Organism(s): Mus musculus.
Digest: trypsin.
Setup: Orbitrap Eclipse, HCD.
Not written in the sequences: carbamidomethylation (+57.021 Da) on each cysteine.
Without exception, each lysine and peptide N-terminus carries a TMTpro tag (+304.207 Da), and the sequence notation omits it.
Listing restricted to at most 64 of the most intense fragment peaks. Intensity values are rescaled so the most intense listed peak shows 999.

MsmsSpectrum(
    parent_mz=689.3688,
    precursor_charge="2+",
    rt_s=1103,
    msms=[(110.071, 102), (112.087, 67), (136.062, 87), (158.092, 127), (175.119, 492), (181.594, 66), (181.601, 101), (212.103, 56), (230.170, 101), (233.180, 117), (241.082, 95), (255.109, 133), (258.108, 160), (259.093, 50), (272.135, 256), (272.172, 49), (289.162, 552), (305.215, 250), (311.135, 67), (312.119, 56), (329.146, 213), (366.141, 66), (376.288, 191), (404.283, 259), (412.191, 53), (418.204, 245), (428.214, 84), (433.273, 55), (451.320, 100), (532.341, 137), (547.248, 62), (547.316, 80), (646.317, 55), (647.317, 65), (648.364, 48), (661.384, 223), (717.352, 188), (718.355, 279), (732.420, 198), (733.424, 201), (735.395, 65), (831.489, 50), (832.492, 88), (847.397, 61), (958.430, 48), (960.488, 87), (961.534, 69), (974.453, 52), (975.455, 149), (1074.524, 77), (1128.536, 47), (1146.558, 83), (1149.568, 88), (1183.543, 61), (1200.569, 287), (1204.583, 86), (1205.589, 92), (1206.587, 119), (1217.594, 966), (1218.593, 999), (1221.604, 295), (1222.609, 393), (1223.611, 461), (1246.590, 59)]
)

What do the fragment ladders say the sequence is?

Neutral mass 1376.723 Da (precursor m/z 689.3688, 2+).

y ladder from the C-terminus, baseline water + proton = 19.018:
y1 175.119: +156.101 = R
y2 289.162: +114.043 = N
y3 418.204: +129.042 = E
y4 547.248: +129.044 = E
y5 646.317: +99.069 = V
y6 717.352: +71.035 = A
y8 974.453: +257.101 = a gap (could be A + W, or C(+57.02) + P, or E + Q, in either order)
Last y ion to whole peptide (MH+): 403.28 = V with the terminal +304.21

Start at 1.007 (a proton) and follow the b series from the N-terminus:
b1 404.283: +403.276 = V with the terminal +304.21
b2 532.341: +128.058 = Q
b3 661.384: +129.043 = E
b4 732.420: +71.036 = A
b5 831.489: +99.069 = V

Record: peptide VQEAVEENR, matched; mass 1376.722 Da, calculated.

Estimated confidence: confident, 99%
Annotated peaks: 112.09 (imm R-NH3), 158.09 (y1-NH3), 175.12 (y1), 272.14 (y2-NH3), 289.16 (y2), 305.22 (tag ion), 311.14 (internal QEA-H2O), 329.15 (internal QEA), 376.29 (a1), 404.28 (b1), 418.20 (y3), 428.21 (internal QEAV), 532.34 (b2), 547.25 (y4), 646.32 (y5), 661.38 (b3), 717.35 (y6), 732.42 (b4), 831.49 (b5), 974.45 (y8)